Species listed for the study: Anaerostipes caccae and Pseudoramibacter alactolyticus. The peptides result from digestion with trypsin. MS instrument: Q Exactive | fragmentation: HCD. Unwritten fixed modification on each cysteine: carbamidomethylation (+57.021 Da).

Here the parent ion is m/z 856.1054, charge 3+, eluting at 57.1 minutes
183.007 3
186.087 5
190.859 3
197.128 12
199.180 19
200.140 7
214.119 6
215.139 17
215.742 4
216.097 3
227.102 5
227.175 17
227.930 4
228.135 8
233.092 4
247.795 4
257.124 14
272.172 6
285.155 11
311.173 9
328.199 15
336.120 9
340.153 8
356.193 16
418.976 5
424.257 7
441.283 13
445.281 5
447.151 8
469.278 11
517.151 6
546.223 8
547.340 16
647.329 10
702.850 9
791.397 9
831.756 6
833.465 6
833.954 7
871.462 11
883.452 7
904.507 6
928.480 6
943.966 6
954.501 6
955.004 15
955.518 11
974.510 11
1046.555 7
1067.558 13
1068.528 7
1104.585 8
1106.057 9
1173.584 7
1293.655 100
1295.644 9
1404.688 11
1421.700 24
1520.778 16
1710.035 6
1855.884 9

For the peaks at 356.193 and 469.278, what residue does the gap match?
The distance between the peaks is 113.085, which fits the residue mass of leucine or isoleucine (L/I), 113.084.

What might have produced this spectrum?
#1 AAGGVLIEN[Deamidated]GYVQPEYLEDMLKR (0.95)

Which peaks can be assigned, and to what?
mz,ion
186.087,internal AGG
199.180,internal LI-CO
200.140,y3-NH3 2+
214.119,internal GGV
227.102,internal PE
227.175,internal LI
228.135,internal VQ
257.124,b4
285.155,internal AGGV
328.199,a5
336.120,internal N[Deamidated]GY
356.193,b5
441.283,a6
469.278,b6
547.340,y4
647.329,y10 2+
702.850,y11-NH3 2+
791.397,y6
883.452,b10
1067.558,y8
1106.057,y18 2+
1293.655,y10
1404.688,y11-NH3
1421.700,y11
1520.778,y12
1855.884,y15